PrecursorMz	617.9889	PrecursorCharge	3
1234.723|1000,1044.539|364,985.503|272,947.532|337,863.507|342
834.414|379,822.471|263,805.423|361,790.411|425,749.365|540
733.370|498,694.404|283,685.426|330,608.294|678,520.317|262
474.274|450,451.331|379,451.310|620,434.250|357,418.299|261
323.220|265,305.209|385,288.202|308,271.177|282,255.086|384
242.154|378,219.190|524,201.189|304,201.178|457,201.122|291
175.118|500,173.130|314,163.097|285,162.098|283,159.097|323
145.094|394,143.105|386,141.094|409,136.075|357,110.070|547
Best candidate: (itraq8)-MGDISPLTGSN(deam)GEIR
Chance of being right: 30%
Lower-ranked matches: (itraq8)-MGDISPLTGSNGEIR via the M+1 peak 10%; none of these 60%
What each peak is for the leading candidate: y1 (175.118); y2-NH3 (271.177); y2 (288.202); whole tag (305.209); y4 (474.274); b3 (608.294); b5-H2O (790.411); y10 (1044.539)

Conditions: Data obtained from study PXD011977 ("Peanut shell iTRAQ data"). Source organism: Arachis hypogaea. Sample details: run type: fraction series; material: shell; extract: high-pH reversed-phase peptide fraction; itraq channels: mixed treatment conditions. For digestion, trypsin was used. MS/MS acquired on TripleTOF 5600.